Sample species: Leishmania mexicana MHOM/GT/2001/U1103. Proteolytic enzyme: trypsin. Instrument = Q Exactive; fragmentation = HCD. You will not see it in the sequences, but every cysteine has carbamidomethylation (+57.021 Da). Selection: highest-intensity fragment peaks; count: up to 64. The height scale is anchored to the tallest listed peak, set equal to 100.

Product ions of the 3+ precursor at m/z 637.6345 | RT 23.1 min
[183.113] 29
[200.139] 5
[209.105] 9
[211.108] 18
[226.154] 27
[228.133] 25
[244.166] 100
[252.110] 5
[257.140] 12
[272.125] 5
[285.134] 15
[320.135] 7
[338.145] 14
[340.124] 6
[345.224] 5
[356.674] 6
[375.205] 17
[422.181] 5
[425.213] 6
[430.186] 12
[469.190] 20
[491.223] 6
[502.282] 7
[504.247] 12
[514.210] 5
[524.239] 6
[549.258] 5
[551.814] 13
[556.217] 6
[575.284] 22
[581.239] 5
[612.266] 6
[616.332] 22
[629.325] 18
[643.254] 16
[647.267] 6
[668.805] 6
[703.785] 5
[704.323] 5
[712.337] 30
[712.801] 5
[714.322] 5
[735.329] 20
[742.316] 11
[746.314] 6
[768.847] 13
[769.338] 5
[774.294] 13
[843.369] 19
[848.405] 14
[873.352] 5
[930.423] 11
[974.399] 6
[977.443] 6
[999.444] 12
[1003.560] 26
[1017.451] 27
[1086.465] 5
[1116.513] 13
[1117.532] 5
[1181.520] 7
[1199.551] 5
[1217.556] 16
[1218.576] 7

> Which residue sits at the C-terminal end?
Lysine (K)

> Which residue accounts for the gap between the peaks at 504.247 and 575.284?
The separation is 71.037, consistent with alanine (A) at residue mass 71.037.

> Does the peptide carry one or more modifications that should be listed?
The answer is no.

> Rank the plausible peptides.
LNQSNHTVSSMHAEMPK, 99%

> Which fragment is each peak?
y2 244.17
y6 712.34
y2-H2O 226.15
y9 1017.45
b2 228.13
y5 575.28
y7 843.37
b2-NH3 211.11
y3 375.21
y11 1217.56
int HAE 338.15
y10 1116.51
b14++ 768.85
y9-H2O 999.44
y4 504.25
y8 930.42
b11-H2O 1181.52
int HAE-H2O 320.14
b4-H2O 425.21
b12++ 668.81
y6++ 356.67
b11 1199.55
y14-H2O++ 769.34
int NH 252.11
b13++ 704.32
a2 200.14

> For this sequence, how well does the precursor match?
Since the calculated m/z is 637.6331, the error works out to +2.2 ppm.

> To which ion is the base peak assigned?
That peak, m/z 244.166, is y2: the last 2 residues (PK), charge 1+.